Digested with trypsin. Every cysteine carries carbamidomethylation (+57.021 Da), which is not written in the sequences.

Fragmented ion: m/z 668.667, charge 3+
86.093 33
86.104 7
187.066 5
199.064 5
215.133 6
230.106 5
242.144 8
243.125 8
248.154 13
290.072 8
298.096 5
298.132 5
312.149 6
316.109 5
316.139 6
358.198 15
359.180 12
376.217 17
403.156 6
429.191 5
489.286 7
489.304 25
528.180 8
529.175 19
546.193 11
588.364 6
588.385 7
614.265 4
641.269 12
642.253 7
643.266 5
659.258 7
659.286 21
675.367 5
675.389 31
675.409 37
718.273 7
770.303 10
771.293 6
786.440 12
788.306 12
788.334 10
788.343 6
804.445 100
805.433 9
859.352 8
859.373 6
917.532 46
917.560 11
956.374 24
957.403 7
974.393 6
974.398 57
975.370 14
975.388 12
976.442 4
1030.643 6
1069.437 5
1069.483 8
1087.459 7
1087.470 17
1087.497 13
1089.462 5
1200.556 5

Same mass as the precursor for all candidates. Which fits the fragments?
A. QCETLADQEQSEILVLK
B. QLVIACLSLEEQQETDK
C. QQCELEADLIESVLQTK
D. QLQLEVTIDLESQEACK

Option C: QQCELEADLIESVLQTK. The counts of b and y ions that match are 0 for A, 0 for B, 13 for C and 0 for D.

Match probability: 0.99
Identified fragments: 376.217 [y3 +QTK] | 489.304 [y4 +L] | 588.364 [y5 +V] | 675.409 [y6 +S] | 804.445 [y7 +E] | 917.532 [y8 +I] | 546.193 [b4] | 659.286 [b5 +L] | 788.334 [b6 +E] | 859.352 [b7 +A] | 974.393 [b8 +D] | 1087.470 [b9 +L] | 1200.556 [b10 +I] | 786.440 [y7-H2O] | 528.180 [b4-H2O] | 529.175 [b4-NH3] | 641.269 [b5-H2O] | 642.253 [b5-NH3] | 770.303 [b6-H2O] | 771.293 [b6-NH3] | 956.374 [b8-H2O] | 1069.483 [b9-H2O]